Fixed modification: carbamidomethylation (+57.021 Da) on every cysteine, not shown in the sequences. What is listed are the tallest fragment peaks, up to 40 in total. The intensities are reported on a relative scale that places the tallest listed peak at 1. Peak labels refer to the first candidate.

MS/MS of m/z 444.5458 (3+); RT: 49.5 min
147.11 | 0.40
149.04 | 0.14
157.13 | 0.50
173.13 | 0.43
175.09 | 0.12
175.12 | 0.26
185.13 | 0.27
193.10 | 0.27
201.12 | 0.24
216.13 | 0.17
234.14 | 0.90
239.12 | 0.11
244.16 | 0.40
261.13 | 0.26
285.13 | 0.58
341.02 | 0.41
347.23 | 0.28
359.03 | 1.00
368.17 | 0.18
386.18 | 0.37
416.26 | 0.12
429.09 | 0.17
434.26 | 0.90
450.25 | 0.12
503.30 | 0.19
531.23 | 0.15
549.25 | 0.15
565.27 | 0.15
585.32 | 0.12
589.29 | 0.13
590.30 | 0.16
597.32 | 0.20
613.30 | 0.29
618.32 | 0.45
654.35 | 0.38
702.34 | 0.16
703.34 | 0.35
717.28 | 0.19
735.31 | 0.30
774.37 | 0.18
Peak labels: 147.11 y1 +K | 234.14 y2 +S | 347.23 y3 +L | 434.26 y4 +S | 597.32 y5 +Y | 654.35 y6 +G | 285.13 b2 +FH | 386.18 b3 +T | 549.25 b4 +Y | 735.31 b6 +EG | 216.13 y2-18 | 368.17 b3-18 | 531.23 b4-18 | 173.13 int SL-28 | 201.12 int SL | 239.12 int HT
Possible peptides:
- FHTYEGYSLSK (0.99)
Theoretical neutral mass: 1330.6194 Da; Intensity explained: 47%; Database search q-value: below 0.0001

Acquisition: The specimen is from Cricetulus griseus. Recorded for this sample: strain: CHO-K1 (monoclonal antibody producing); material: cells; medium: SFM-II; treatment: 37 °C (no shift). The digestion used trypsin. The mass spectrometer used was Orbitrap Eclipse, with HCD as the fragmentation method.